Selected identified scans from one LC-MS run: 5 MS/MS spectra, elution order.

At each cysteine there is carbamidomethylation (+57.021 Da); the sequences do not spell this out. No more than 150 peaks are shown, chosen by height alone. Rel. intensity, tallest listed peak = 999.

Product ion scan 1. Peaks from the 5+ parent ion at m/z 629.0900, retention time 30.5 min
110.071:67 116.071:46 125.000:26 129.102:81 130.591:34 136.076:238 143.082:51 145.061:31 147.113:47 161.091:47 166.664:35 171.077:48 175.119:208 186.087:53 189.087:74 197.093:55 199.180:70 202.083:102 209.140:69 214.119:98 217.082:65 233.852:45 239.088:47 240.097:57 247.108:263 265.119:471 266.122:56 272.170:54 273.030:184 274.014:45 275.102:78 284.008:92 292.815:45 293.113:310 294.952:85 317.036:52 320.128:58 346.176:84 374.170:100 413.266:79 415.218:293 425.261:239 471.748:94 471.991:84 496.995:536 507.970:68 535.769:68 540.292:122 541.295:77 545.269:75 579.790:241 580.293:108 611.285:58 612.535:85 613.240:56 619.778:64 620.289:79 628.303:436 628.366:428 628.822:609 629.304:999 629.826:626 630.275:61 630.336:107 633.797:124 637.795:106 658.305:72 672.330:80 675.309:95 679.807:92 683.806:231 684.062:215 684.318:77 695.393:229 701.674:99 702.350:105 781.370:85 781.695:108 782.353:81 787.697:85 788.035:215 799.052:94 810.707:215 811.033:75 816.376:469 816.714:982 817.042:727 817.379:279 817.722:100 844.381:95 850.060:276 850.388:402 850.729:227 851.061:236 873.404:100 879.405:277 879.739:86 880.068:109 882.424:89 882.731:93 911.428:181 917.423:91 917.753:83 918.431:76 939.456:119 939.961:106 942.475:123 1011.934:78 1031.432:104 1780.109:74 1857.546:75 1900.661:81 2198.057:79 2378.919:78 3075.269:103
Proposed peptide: EYVNSTSEESHDEDEIRPVQQQDLHR picked at isotope +1 (0.90)
Cleavages seen: 10 of 25 | Residues whose order the peaks leave open: E1-Y2, V3-S5, S7-S10, D12-E15, I16-Q20, L24-H25
Explained peaks:
  110.071 H immonium
  136.076 Y immonium
  175.119 y1
  265.119 a2
  266.122 a2 iso1
  275.102 b2-H2O
  293.113 b2
  374.170 b3-H2O
  425.261 y3
  540.292 y4
  541.295 y4 iso1
  672.330 y16(3+)
  695.393 y11(2+)
  782.353 b20(3+)
  816.376 y20(3+)
  816.714 y20(3+) iso1
  817.042 y20(3+) iso2
  817.379 y20(3+) iso3
  850.060 y21(3+)
  850.388 y21(3+) iso1
  850.729 y21(3+) iso2
  851.061 y21(3+) iso3
  939.456 y15(2+)
  939.961 y15(2+) iso1

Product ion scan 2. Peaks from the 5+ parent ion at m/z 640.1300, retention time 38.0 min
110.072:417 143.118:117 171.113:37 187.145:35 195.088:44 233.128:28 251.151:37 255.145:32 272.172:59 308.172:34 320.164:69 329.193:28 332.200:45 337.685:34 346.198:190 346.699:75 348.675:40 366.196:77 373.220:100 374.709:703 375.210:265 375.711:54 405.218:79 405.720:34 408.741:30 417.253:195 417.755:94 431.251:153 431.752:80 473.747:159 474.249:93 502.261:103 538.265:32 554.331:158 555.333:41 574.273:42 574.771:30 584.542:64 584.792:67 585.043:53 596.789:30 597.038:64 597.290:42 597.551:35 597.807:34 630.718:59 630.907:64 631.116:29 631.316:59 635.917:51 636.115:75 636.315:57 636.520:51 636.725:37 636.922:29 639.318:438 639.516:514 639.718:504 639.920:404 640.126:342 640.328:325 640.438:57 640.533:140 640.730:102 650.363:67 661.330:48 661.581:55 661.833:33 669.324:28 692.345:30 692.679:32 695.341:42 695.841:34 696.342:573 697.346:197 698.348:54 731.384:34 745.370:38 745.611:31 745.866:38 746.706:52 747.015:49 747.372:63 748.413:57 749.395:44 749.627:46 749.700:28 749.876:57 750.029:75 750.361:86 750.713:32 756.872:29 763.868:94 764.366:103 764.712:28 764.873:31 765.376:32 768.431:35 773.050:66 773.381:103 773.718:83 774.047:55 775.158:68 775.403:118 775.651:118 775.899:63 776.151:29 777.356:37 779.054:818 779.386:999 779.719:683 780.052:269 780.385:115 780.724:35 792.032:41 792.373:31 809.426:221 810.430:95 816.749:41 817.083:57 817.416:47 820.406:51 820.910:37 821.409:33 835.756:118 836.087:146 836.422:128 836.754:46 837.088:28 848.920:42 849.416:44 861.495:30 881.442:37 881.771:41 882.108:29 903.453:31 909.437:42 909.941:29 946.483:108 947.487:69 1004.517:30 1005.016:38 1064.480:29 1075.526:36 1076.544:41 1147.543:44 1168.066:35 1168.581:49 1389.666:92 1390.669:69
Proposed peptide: [Acetyl]-GLLTQHGIPYTRPTETSNLEHLGHETPR (0.99)
Cleavages seen: 18 of 27 | Residues whose order the peaks leave open: G1-Q5, T11-R12, T14-E15, S17-L19, P27-R28
Explained peaks:
  110.072 H immonium
  143.118 internal GI-CO
  171.113 internal GI
  195.088 internal HG
  251.151 internal HL
  255.145 y2-NH3
  272.172 y2
  308.172 internal HGI
  320.164 y5(2+)
  337.685 b6-H2O(2+)
  348.675 y6(2+)
  366.196 b7-H2O(2+)
  373.220 y3
  405.218 y7(2+)
  405.720 y7(2+) iso1
  473.747 y8(2+)
  474.249 y8(2+) iso1
  502.261 y4
  538.265 y9(2+)
  574.273 y15(3+)
  636.520 precursor-H2O(5+)
  636.725 precursor-NH3(5+)
  636.922 precursor-NH3(5+) iso1
  640.126 precursor(5+)
  640.328 precursor(5+) iso1
  640.533 precursor(5+) iso2
  640.730 precursor(5+) iso3
  692.345 y18(3+)
  692.679 y18(3+) iso1
  695.341 y12(2+)
  695.841 y12(2+) iso1
  696.342 y6
  697.346 y6 iso1
  698.348 y6 iso2
  731.384 b7-H2O
  745.866 y13(2+)
  746.706 y19(3+)
  749.395 b7
  779.054 y20(3+)
  779.386 y20(3+) iso1
  779.719 y20(3+) iso2
  780.052 y20(3+) iso3
  809.426 y7
  810.430 y7 iso1
  816.749 y21(3+)
  817.083 y21(3+) iso1
  817.416 y21(3+) iso2
  835.756 y22(3+)
  836.087 y22(3+) iso1
  836.422 y22(3+) iso2
  836.754 y22(3+) iso3
  881.442 y23(3+)
  881.771 y23(3+) iso1
  882.108 y23(3+) iso2
  909.437 y16(2+)
  909.941 y16(2+) iso1
  946.483 y8
  947.487 y8 iso1
  1075.526 y9
  1168.066 y20(2+)

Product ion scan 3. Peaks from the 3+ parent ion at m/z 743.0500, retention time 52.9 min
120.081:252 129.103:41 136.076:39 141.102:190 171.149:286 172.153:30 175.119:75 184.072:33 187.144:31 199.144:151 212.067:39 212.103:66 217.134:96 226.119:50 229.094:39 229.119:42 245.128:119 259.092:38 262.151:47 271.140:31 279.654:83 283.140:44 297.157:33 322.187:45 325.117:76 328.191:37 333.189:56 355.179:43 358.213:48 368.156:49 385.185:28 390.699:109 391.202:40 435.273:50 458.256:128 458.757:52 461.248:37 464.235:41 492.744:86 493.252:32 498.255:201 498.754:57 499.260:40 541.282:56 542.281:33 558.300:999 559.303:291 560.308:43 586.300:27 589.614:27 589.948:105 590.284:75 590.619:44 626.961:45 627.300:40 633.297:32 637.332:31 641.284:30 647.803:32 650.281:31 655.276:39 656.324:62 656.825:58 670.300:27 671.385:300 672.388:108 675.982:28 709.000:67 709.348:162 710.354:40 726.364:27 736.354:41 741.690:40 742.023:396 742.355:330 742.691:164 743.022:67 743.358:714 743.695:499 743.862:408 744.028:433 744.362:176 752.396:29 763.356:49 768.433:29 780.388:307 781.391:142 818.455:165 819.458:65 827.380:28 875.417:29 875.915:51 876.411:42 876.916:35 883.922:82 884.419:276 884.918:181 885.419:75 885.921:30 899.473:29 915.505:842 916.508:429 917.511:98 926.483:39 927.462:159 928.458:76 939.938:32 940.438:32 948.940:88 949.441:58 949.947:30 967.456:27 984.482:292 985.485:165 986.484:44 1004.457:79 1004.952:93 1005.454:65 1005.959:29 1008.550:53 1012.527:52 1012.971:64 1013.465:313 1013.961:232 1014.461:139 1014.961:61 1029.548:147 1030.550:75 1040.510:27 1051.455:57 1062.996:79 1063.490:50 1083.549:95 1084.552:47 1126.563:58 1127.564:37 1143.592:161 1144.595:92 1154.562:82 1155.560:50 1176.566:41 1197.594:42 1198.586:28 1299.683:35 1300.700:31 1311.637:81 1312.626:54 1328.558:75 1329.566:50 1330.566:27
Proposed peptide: [Acetyl]-VVEEPNAFGVNNPFLPQASR (0.90)
Cleavages seen: 11 of 19 | Residues whose order the peaks leave open: V1-F8, G9-V10
Explained peaks:
  120.081 F immonium
  175.119 y1
  212.103 internal PN
  217.134 internal PF-CO
  226.119 internal PQ
  229.094 internal NN
  229.119 internal VE
  245.128 internal PF
  259.092 internal EE
  262.151 y2
  271.140 y5-NH3(2+)
  279.654 y5(2+)
  283.140 internal PNA
  297.157 internal PQA
  333.189 y3
  358.213 internal PFL
  385.185 internal GVNN
  458.256 y8(2+)
  458.757 y8(2+) iso1
  461.248 y4
  558.300 y5
  559.303 y5 iso1
  560.308 y5 iso2
  586.300 internal PNAFGV
  671.385 y6
  672.388 y6 iso1
  763.356 b7-H2O
  818.455 y7
  819.458 y7 iso1
  915.505 y8
  916.508 y8 iso1
  917.511 y8 iso2
  967.456 b9-H2O
  1012.527 y9-NH3
  1029.548 y9
  1030.550 y9 iso1
  1126.563 y10-NH3
  1127.564 y10-NH3 iso1
  1143.592 y10
  1144.595 y10 iso1
  1299.683 y12

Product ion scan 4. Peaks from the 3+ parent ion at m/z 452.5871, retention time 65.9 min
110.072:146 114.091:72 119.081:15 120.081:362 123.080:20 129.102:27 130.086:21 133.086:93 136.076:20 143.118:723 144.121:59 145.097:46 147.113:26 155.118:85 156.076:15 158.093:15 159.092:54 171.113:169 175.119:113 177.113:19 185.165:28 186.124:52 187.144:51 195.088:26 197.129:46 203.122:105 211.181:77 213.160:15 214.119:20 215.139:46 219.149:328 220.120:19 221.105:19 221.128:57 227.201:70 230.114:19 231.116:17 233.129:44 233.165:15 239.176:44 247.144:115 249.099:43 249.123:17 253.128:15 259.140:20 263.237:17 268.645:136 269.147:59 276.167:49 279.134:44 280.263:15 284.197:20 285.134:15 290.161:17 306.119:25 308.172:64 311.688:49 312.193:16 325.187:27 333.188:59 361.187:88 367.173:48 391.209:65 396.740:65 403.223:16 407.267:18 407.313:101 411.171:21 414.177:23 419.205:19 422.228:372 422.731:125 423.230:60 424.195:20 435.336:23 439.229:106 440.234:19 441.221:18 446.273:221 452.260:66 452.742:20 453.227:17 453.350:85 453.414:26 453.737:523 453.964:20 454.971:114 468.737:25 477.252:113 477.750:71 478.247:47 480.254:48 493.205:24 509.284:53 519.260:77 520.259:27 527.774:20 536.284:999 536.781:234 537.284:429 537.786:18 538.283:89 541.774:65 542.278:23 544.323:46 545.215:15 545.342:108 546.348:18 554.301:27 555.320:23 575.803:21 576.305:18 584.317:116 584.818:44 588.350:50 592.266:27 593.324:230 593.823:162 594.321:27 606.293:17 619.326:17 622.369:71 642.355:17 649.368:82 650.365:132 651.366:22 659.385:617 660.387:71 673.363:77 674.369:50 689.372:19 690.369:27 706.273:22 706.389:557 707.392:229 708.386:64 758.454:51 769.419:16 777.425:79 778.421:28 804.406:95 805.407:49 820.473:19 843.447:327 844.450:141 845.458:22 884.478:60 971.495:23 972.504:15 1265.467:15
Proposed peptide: GLLTQHGIPYTR (0.99)
Cleavages seen: 9 of 11 | Residues whose order the peaks leave open: G1-L2, T4-Q5
Explained peaks:
  110.072 H immonium
  136.076 Y immonium
  143.118 a2
  144.121 a2 iso1
  158.093 y1-NH3
  171.113 b2
  175.119 y1
  187.144 internal LT-CO
  195.088 internal HG
  197.129 internal LT-H2O
  215.139 internal LT
  220.120 y3(2+)
  230.114 internal TQ
  259.140 y2-NH3
  268.645 y4(2+)
  269.147 y4(2+) iso1
  276.167 y2
  284.197 b3
  308.172 internal HGI
  325.187 y5(2+)
  367.173 internal TQH
  422.228 y7(2+)
  422.731 y7(2+) iso1
  423.230 y7(2+) iso2
  424.195 internal TQHG
  439.229 y3
  440.234 y3 iso1
  477.252 y8-H2O(2+)
  477.750 y8-H2O(2+) iso1
  480.254 internal LTQH
  519.260 y4-NH3
  520.259 y4-NH3 iso1
  527.774 y9-H2O(2+)
  536.284 y4
  537.284 y4 iso1
  538.283 y4 iso2
  584.317 y10-H2O(2+)
  584.818 y10-H2O(2+) iso1
  593.324 y10(2+)
  593.823 y10(2+) iso1
  594.321 y10(2+) iso2
  622.369 a6
  649.368 y5
  650.365 b6
  651.366 b6 iso1
  689.372 b7-H2O
  706.389 y6
  707.392 y6 iso1
  820.473 b8
  843.447 y7
  844.450 y7 iso1
  845.458 y7 iso2

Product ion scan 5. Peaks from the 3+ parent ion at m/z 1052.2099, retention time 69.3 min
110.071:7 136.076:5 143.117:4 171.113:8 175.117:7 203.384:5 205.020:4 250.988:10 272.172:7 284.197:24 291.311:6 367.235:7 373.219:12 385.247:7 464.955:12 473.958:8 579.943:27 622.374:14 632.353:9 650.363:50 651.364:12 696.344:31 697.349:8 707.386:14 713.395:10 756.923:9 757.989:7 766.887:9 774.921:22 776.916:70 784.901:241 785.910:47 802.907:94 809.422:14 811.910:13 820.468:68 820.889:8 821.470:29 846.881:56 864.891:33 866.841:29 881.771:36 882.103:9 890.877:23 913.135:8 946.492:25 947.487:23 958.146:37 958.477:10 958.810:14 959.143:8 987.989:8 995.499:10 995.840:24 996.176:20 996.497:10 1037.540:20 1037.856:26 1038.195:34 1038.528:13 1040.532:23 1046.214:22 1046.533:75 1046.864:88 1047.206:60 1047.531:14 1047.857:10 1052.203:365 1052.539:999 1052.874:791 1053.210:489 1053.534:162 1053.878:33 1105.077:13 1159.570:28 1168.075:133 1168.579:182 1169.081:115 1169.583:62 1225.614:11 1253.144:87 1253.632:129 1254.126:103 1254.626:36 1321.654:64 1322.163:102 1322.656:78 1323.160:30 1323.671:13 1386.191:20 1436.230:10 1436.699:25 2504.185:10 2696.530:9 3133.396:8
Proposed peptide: GLLTQHGIPYTRPTETSNLEHLGHETPR (0.99)
Cleavages seen: 14 of 27 | Residues whose order the peaks leave open: G1-L2, P9-L19, G23-E25
Explained peaks:
  110.071 H immonium
  136.076 Y immonium
  143.117 a2
  171.113 b2
  175.117 y1
  272.172 y2
  284.197 b3
  367.235 b4-H2O
  373.219 y3
  385.247 b4
  632.353 b6-H2O
  650.363 b6
  651.364 b6 iso1
  696.344 y6
  697.349 y6 iso1
  707.386 b7
  809.422 y7
  820.468 b8
  821.470 b8 iso1
  946.492 y8
  995.499 y26(3+)
  995.840 y26(3+) iso1
  996.176 y26(3+) iso2
  1040.532 b19(2+)
  1046.214 precursor-H2O(3+)
  1046.533 precursor-NH3(3+)
  1046.864 precursor-NH3(3+) iso1
  1047.206 precursor-NH3(3+) iso2
  1047.531 precursor-NH3(3+) iso3
  1052.203 precursor(3+)
  1052.539 precursor(3+) iso1
  1052.874 precursor(3+) iso2
  1053.210 precursor(3+) iso3
  1105.077 b20(2+)
  1159.570 y20-NH3(2+)
  1168.075 y20(2+)
  1168.579 y20(2+) iso1
  1169.081 y20(2+) iso2
  1169.583 y20(2+) iso3
  1253.144 y22(2+)
  1321.654 y23(2+)
  1322.163 y23(2+) iso1
  1322.656 y23(2+) iso2
  1323.160 y23(2+) iso3
  1436.230 y25(2+)

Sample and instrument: The sample under study is from Homo sapiens. The proteins had been digested by trypsin. Precursors were fragmented using HCD.